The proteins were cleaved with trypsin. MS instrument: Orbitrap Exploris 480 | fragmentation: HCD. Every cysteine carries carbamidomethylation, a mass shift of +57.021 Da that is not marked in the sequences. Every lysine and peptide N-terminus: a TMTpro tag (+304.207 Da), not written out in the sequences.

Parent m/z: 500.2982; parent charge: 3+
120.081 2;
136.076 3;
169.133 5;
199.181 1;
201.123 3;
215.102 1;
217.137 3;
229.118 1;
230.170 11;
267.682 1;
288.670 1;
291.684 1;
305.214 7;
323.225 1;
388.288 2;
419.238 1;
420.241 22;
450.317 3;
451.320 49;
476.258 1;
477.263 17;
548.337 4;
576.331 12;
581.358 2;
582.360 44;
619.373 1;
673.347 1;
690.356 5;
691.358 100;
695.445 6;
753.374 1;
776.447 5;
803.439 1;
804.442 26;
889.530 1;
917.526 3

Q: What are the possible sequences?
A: N(deam)GVDLLMK (high, 99%)

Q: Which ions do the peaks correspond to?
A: 201.123 (int(DL-CO)), 215.102 (int(VD)), 229.118 (int(DL)), 291.684 (y2++), 305.214 (intact tag), 420.241 (b1), 451.320 (y1), 477.263 (b2), 548.337 (a3), 576.331 (b3), 582.360 (y2), 673.347 (b4-H2O), 691.358 (b4), 695.445 (y3), 776.447 (a5), 804.442 (b5), 889.530 (a6), 917.526 (b6)

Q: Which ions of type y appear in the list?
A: y1, y2 and y3.

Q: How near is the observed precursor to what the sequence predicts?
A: The calculated m/z is 500.2980, so the error is +0.4 ppm.

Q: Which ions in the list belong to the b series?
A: b1, b2, b3, b4, b5 and b6.

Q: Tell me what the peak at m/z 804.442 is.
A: The ion observed at m/z 804.442 is b5. It represents the first 5 residues (NGVDL), charge 1+.